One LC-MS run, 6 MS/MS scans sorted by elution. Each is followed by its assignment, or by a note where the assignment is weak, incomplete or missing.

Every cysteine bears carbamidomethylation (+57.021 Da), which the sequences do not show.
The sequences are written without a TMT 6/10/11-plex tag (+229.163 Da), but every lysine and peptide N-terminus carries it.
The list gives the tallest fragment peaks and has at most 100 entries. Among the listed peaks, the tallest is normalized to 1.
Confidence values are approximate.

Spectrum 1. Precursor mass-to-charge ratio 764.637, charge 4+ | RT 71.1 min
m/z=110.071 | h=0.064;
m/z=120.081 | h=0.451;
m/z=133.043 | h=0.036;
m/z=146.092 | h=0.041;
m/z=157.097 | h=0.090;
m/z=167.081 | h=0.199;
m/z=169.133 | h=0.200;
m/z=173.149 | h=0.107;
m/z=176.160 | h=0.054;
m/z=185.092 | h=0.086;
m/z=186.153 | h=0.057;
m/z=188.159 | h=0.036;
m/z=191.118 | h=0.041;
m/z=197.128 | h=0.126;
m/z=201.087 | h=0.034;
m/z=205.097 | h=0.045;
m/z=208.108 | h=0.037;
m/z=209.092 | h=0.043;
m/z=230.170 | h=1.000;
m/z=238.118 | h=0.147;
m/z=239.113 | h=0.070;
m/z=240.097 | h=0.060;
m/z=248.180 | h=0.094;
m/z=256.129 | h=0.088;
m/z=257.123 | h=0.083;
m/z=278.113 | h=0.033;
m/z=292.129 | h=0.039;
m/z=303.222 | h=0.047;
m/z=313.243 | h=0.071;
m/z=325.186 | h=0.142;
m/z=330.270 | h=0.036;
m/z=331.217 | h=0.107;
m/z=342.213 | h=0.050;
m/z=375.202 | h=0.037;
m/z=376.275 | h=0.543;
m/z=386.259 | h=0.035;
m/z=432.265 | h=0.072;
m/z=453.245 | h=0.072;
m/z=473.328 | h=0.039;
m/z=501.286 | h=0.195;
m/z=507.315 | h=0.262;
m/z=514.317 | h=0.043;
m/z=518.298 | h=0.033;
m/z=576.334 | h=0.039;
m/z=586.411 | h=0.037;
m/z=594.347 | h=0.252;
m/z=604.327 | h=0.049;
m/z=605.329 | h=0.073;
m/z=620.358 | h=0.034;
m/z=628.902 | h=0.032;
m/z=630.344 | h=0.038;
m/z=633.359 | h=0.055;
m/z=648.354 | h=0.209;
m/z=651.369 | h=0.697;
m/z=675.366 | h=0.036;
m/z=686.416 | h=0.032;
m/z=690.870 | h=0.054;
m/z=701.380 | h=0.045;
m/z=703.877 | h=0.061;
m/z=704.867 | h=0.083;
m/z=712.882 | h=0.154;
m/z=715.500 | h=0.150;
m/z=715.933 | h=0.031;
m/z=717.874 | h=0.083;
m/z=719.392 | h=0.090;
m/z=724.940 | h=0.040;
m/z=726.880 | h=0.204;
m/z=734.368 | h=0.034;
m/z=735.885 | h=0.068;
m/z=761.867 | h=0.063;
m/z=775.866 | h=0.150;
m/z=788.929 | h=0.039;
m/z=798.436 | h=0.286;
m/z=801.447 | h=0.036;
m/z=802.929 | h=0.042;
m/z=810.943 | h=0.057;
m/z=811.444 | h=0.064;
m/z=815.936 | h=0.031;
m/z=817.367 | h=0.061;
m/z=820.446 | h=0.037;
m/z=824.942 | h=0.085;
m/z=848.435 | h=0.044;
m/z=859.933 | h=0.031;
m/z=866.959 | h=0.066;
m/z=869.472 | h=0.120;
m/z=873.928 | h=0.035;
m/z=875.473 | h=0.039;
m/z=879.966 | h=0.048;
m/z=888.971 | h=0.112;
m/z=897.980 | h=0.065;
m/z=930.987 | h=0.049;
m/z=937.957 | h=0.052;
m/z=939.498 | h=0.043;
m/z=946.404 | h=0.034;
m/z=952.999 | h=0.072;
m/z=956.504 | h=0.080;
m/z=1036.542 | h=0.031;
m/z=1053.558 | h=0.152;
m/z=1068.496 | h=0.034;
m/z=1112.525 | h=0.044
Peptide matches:
* TTS[+79.9663]FAESCKPVQQPSAFGSMK (confidence 0.95)
Explained intensity: 72%
Bonds covered: 16 of 20
Organism: Homo sapiens
Peak labels: y1 +K = 376.275, y2 +M = 507.315, y3 +S = 594.347, y4 +G = 651.369, y5 +F = 798.436, y6 +A = 869.472, y7 +S = 956.504, y8 +P = 1053.558, y11 2+ +VQQ = 704.867, b1 +T = 331.217, b2 +T = 432.265, b5 +S[+79.9663]FA = 817.367, b6 +E = 946.404, b9 2+ +SCK = 775.866, b11 2+ +PV = 873.928, b12 2+ +Q = 937.957, y3-H2O = 576.334, y4-H2O = 633.359, b3-H3PO4 = 501.286, b4-H3PO4 = 648.354, b5-H3PO4 = 719.392, b6-H3PO4 = 848.435, b9-H3PO4 2+ = 726.880, b11-H3PO4 2+ = 824.942, b12-H3PO4 2+ = 888.971, b13-H3PO4 2+ = 952.999, a1 = 303.222, internal PS-CO = 157.097, internal PS-H2O = 167.081, internal PV-CO = 169.133, internal PS = 185.092, internal PV = 197.128, internal AE = 201.087, internal FG = 205.097, internal PSA-H2O = 238.118, internal PSA = 256.129, internal QQ = 257.123, internal FGS = 292.129, internal PVQ = 325.186, internal PVQQ = 453.245, internal CK = 518.298, internal SCK = 605.329, internal ESCK = 734.368, immonium F = 120.081, immonium C(cam) = 133.043, intact tag = 230.170

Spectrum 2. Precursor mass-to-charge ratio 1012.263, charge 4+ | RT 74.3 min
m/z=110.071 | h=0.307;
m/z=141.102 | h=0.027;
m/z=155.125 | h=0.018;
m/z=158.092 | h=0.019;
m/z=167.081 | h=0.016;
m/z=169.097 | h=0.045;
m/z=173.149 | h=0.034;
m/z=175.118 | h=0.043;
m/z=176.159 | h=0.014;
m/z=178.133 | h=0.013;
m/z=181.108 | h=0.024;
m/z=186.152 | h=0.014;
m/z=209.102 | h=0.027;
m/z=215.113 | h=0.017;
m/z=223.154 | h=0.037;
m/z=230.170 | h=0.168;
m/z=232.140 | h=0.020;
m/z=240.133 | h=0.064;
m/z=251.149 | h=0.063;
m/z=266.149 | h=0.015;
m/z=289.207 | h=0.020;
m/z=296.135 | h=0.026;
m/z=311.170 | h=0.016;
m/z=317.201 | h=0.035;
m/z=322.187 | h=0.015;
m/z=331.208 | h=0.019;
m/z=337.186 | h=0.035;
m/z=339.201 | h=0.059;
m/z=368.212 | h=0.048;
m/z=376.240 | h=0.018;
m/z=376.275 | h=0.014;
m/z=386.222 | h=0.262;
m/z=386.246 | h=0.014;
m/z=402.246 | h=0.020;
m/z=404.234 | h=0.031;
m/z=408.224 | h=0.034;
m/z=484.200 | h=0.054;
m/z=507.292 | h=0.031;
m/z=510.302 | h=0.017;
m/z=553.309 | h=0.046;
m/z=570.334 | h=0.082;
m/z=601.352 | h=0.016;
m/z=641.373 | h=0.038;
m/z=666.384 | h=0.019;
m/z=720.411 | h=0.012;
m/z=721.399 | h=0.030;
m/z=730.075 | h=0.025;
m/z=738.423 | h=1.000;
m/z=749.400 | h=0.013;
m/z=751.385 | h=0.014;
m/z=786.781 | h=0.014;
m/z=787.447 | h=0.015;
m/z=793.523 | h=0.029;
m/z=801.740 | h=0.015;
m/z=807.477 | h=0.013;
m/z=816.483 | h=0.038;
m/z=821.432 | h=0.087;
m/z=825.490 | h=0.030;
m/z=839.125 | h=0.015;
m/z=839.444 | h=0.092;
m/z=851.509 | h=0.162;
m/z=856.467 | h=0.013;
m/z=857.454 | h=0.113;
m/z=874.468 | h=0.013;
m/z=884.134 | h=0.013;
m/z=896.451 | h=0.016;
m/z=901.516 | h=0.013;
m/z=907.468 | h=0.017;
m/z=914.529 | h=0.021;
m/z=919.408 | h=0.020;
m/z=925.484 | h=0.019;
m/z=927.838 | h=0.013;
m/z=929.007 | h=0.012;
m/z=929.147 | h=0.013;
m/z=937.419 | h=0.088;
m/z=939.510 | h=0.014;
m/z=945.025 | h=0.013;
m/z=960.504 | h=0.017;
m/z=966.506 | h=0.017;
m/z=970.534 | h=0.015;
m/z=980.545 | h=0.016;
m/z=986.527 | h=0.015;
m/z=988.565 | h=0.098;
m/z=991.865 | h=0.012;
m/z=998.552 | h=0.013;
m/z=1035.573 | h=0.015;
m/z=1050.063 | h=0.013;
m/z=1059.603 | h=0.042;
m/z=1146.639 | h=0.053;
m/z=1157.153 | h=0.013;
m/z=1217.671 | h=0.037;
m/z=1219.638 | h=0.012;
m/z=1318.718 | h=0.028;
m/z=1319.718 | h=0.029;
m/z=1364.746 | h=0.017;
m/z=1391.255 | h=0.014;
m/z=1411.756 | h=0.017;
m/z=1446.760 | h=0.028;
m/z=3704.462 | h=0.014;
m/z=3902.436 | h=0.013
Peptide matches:
* SS[+79.9663]PQLDPLRKSPT[+79.9663]M[+15.9949]EQAVQTASAHLPAPAAVGR (confidence 0.75)
* SS[+79.9663]PQLDPLRKS[+79.9663]PTM[+15.9949]EQAVQTASAHLPAPAAVGR (confidence 0.20)
Localization is not certain.
Organism: Homo sapiens
Peak labels for the first candidate: y1 +R = 175.118, y2 +G = 232.140, y3 +V = 331.208, y4 +A = 402.246, y6 +PA = 570.334, y7 +A = 641.373, y8 +P = 738.423, y9 +L = 851.509, y10 +H = 988.565, y11 +A = 1059.603, y12 +S = 1146.639, y13 +A = 1217.671, y14 +T = 1318.718, b1 +S = 317.201, b2 +S[+79.9663] = 484.200, b6 = 937.419, y1-NH3 = 158.092, y2-NH3 = 215.113, y6-NH3 = 553.309, y8-NH3 = 721.399, b2-H3PO4 = 386.222, b6-H3PO4 = 839.444, b6-H2O = 919.408, b11-H3PO4 2+ = 825.490, a1 = 289.207, internal PA-CO = 141.102, internal PA = 169.097, internal AH-CO = 181.108, internal AH = 209.102, internal HL-CO = 223.154, internal APA = 240.133, internal HL = 251.149, internal PAP = 266.149, internal SAH = 296.135, internal APAA = 311.170, internal AHL = 322.187, internal PAPA = 337.186, internal PQL = 339.201, internal PAPAA = 408.224, internal PAPAAV = 507.292, immonium H = 110.071, intact tag = 230.170, y14 isotope = 1319.718

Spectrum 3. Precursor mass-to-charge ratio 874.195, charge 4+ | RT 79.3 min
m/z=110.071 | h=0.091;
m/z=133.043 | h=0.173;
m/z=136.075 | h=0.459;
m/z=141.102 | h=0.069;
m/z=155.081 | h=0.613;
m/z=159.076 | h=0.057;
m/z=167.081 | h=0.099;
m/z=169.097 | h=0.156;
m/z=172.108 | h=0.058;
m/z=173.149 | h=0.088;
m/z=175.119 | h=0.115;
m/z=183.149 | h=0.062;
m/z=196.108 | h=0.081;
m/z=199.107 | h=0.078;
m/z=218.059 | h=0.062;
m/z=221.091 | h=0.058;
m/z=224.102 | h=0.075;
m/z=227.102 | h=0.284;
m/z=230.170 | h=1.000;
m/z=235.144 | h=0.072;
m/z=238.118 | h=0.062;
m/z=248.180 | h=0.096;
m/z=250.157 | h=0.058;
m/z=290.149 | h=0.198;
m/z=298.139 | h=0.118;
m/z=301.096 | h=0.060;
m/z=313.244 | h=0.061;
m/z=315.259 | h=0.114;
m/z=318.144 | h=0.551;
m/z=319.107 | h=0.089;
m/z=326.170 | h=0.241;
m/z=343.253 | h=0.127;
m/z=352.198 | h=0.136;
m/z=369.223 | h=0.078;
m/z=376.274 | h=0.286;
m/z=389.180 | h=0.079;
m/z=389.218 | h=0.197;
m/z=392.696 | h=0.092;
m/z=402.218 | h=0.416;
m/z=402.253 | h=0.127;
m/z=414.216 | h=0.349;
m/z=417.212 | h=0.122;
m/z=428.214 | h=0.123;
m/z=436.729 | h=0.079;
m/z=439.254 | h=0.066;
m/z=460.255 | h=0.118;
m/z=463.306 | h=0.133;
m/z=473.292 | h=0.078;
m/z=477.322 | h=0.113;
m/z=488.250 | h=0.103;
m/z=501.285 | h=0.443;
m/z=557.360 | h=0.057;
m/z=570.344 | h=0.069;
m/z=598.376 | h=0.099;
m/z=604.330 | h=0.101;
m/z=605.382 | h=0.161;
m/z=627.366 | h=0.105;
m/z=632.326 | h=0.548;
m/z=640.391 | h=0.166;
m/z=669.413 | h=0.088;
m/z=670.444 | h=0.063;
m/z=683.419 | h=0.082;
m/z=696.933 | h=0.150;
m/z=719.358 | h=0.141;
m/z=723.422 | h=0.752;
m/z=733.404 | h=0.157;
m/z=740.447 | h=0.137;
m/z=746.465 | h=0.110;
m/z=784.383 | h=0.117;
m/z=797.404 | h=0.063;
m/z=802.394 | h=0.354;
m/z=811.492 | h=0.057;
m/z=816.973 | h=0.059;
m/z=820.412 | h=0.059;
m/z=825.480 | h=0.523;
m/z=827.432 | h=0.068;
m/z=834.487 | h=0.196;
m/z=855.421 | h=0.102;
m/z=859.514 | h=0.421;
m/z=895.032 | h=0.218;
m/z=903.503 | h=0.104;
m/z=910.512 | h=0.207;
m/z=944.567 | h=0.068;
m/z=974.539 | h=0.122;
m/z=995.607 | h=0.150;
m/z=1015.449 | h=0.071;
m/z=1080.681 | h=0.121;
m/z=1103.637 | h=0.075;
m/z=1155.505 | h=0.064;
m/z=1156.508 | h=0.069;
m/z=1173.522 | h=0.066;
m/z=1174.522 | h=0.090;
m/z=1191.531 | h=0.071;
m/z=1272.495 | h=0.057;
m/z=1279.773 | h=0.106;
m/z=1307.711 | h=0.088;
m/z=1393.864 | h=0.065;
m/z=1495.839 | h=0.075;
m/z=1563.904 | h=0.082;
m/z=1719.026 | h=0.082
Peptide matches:
* GDVMSTACGT[+79.9663]PGYVAPEVLAQKPYSK (confidence 0.85)
* GDVMST[+79.9663]ACGTPGYVAPEVLAQKPYSK (confidence 0.10)
* GDVMSTACGTPGY[+79.9663]VAPEVLAQKPYSK (confidence 0.05)
Localization is not certain.
Explained intensity: 49%
Bonds covered: 15 of 25
Organism: Homo sapiens
Peak labels for the first candidate: y1 +K = 376.274, y2 +S = 463.306, y4 +PY = 723.422, y5 +K = 1080.681, y7 +AQ = 1279.773, y7 2+ = 640.391, y8 2+ +L = 696.933, y9 2+ +V = 746.465, y11 2+ +PE = 859.514, y12 2+ +A = 895.032, y13 2+ +V = 944.567, b2 +GD = 402.218, b3 +V = 501.285, b4 +M = 632.326, b5 +S = 719.358, b6 +T = 820.412, b6-H2O = 802.394, b10-H3PO4 = 1191.531, a3 = 473.292, a4 = 604.330, internal APE = 298.139, internal PGY = 318.144, internal PEV = 326.170, internal PGYV = 417.212, internal PEVL = 439.254, internal PGYVA = 488.250, internal AQK = 557.360, internal LAQK = 670.444, immonium C(cam) = 133.043, immonium Y = 136.075, intact tag = 230.170

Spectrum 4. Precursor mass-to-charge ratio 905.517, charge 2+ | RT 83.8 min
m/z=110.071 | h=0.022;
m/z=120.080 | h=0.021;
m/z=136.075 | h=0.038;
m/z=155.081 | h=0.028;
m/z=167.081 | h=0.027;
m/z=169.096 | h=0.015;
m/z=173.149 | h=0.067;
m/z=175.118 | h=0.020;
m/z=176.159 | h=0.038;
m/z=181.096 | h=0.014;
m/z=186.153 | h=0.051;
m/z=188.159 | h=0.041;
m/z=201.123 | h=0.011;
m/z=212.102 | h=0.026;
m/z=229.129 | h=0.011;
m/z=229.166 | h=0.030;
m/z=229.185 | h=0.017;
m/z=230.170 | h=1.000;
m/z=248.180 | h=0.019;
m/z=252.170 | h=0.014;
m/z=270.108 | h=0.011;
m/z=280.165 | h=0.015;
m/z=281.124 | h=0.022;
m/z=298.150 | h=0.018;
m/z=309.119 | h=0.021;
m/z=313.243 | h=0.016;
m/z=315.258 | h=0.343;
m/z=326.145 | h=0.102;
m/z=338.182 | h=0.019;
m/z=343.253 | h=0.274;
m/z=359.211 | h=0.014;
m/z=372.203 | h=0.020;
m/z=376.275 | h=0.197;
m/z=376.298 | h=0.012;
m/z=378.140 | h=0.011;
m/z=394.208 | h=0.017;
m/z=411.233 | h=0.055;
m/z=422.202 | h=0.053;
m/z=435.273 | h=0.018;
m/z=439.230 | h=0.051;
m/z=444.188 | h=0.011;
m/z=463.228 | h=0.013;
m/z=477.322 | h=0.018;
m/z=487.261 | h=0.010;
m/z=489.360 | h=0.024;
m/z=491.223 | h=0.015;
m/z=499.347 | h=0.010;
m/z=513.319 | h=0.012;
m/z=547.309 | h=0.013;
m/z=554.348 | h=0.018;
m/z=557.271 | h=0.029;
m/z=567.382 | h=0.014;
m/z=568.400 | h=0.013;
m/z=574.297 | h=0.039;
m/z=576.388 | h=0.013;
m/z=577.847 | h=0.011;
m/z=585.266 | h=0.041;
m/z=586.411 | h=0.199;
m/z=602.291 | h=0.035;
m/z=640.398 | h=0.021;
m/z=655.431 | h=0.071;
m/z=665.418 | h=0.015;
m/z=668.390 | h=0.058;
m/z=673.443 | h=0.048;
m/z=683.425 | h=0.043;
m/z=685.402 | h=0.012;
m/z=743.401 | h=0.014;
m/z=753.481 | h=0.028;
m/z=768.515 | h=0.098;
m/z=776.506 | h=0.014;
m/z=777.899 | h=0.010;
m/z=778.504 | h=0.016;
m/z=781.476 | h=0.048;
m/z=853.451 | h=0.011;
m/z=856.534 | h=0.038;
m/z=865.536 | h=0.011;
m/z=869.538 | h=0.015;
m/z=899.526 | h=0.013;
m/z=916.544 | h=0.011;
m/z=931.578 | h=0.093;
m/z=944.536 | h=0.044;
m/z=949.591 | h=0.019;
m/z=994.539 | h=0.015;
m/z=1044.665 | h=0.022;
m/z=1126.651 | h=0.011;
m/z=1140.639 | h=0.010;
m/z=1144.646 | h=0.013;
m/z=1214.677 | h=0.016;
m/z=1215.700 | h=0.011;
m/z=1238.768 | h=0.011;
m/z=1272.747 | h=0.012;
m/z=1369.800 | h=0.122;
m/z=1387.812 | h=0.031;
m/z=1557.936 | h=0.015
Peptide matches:
* IPGGNIYIS[+79.9663]PLK (confidence 0.99)
Explained intensity: 69%
Bonds covered: 8 of 11
Organism: Homo sapiens
Peak labels: y1 +K = 376.275, y2 +L = 489.360, y3 +P = 586.411, b1 +I = 343.253, b4 +PGG = 554.348, b5 +N = 668.390, b6 +I = 781.476, b7 +Y = 944.536, y3-H2O = 568.400, y4-H3PO4 = 655.431, y5-H3PO4 = 768.515, y6-H3PO4 = 931.578, y7-H3PO4 = 1044.665, y10-H3PO4 = 1272.747, y11-H3PO4 = 1369.800, y11-H3PO4 2+ = 685.402, b9-H3PO4 = 1126.651, a1 = 315.258, a5 = 640.398, a6 = 753.481, a7 = 916.544, prec-H3PO4 2+ = 856.534, internal PGG = 212.102, internal PGGN = 326.145, internal IS[+79.9663]P = 378.140, internal PGGNI = 439.230, internal IS[+79.9663]PL = 491.223, internal PGGNIY = 602.291, immonium Y = 136.075, intact tag = 230.170

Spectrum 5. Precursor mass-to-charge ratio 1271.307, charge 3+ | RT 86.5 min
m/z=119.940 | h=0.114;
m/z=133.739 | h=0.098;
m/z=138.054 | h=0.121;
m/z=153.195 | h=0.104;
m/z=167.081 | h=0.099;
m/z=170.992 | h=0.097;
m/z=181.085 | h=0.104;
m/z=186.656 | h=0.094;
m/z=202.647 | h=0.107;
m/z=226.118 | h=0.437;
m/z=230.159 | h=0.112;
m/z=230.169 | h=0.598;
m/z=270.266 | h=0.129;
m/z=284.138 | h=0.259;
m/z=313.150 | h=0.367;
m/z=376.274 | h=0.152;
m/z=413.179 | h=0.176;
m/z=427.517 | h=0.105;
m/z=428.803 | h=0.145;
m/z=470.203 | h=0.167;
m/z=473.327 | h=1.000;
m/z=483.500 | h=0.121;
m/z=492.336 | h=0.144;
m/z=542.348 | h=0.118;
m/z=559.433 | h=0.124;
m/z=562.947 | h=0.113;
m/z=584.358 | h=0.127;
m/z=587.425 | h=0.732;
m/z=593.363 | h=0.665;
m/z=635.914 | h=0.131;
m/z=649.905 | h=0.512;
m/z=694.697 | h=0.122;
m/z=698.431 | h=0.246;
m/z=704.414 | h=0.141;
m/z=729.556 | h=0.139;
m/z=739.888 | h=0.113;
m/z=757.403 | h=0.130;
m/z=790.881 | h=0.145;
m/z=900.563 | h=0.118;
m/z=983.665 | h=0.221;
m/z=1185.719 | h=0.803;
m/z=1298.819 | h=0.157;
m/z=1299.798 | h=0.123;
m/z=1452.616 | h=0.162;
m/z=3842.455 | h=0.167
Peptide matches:
* KPSLVSDLPWEGAAPQS[+79.9663]PSFSGSEDSGSPK (confidence 0.35)
* KPSLVSDLPWEGAAPQSPSFS[+79.9663]GSEDSGSPK (confidence 0.20)
* KPSLVSDLPWEGAAPQSPSFSGS[+79.9663]EDSGSPK (confidence 0.20)
* KPSLVSDLPWEGAAPQSPS[+79.9663]FSGSEDSGSPK (confidence 0.10)
Localization is not certain.
Organism: Homo sapiens
Peak labels for the first candidate: y1 +K = 376.274, y2 +P = 473.327, y5 +SGS = 704.414, b1 +K = 587.425, b5 = 983.665, b5 2+ = 492.336, b7 +SD = 1185.719, b7 2+ = 593.363, b8 2+ +L = 649.905, b9 2+ +P = 698.431, y3-H2O = 542.348, b7-H2O 2+ = 584.358, a1 = 559.433, internal PQ = 226.118, internal PW = 284.138, internal PWE = 413.179, internal PWEG = 470.203, intact tag = 230.169

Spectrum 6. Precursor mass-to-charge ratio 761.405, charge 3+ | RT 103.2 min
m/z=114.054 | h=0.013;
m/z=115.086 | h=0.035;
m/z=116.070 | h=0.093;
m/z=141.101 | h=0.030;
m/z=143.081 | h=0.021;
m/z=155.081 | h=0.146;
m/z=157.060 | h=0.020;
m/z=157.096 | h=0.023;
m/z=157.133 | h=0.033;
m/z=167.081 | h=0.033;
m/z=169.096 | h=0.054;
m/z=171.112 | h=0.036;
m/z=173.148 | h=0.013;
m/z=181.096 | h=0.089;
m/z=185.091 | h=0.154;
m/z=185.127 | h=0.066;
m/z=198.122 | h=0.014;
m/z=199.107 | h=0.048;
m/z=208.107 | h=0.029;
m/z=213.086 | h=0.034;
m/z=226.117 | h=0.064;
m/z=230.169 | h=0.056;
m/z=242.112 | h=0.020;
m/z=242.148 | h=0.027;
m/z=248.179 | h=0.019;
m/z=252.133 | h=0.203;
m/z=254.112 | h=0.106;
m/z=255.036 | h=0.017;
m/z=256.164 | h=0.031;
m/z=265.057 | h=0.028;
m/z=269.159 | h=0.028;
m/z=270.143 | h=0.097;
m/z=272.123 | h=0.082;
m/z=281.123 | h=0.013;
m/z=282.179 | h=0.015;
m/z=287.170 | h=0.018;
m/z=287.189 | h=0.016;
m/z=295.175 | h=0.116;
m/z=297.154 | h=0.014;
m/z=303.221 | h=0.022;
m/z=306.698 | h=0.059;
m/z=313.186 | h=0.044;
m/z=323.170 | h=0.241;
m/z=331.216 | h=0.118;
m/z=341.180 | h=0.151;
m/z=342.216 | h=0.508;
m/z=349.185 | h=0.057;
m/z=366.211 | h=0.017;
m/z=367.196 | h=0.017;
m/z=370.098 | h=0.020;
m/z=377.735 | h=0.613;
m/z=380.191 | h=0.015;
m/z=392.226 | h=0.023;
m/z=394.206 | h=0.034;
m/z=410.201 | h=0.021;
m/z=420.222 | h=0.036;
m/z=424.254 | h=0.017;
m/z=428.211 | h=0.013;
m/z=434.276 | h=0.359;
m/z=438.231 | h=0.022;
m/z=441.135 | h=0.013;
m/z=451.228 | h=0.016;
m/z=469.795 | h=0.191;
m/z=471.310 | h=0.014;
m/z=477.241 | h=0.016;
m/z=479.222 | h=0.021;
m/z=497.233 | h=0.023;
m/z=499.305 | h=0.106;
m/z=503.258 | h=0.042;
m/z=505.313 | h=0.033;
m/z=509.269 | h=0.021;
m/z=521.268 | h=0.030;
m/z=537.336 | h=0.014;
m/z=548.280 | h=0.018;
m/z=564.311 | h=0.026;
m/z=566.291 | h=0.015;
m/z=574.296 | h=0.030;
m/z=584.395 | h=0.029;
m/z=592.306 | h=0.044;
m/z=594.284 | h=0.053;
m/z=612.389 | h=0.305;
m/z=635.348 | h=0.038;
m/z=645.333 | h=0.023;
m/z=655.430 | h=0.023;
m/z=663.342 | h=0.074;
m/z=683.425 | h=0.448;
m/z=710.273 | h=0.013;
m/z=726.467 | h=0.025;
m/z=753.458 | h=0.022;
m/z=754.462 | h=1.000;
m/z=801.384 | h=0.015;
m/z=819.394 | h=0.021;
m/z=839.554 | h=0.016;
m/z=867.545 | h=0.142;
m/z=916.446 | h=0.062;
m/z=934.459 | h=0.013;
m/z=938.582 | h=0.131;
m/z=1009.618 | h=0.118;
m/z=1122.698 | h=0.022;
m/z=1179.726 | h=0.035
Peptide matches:
* TPALAALAALGAPGPAPTAASS[+79.9663]P (confidence 0.95)
Explained intensity: 53%
Bonds covered: 14 of 22
Organism: Homo sapiens
Peak labels: y1 +P = 116.070, y3 +SS[+79.9663] = 370.098, y4 +A = 441.135, y7 +PTA = 710.273, b1 +T = 331.216, b3 +PA = 499.305, b4 +L = 612.389, b5 +A = 683.425, b6 +A = 754.462, b7 +L = 867.545, b8 +A = 938.582, b9 +A = 1009.618, b10 +L = 1122.698, b11 +G = 1179.726, y2-H3PO4 = 185.091, y2-H2O = 265.057, y3-H3PO4 = 272.123, y11-H3PO4 = 934.459, a1 = 303.221, a3 = 471.310, a4 = 584.395, a5 = 655.430, a6 = 726.467, a7 = 839.554, internal GAP = 226.117, internal ALG = 242.148, internal PGP = 252.133, internal ALA = 256.164, internal APT = 270.143, internal PAL = 282.179, internal AALG = 313.186, internal APGP = 323.170, internal APTA = 341.180, internal PAPT = 367.196, internal PGPAP = 420.222, internal PALAA = 424.254, internal PTAAS = 428.211, internal PAPTA = 438.231, internal PAPTAA = 509.269, internal PGPAPT = 521.268, internal PALAAL = 537.336, intact tag = 230.169

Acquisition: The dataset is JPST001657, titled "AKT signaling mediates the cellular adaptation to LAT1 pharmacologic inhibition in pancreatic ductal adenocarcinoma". The sample originates from Homo sapiens. Digested with trypsin. Recorded on Q Exactive.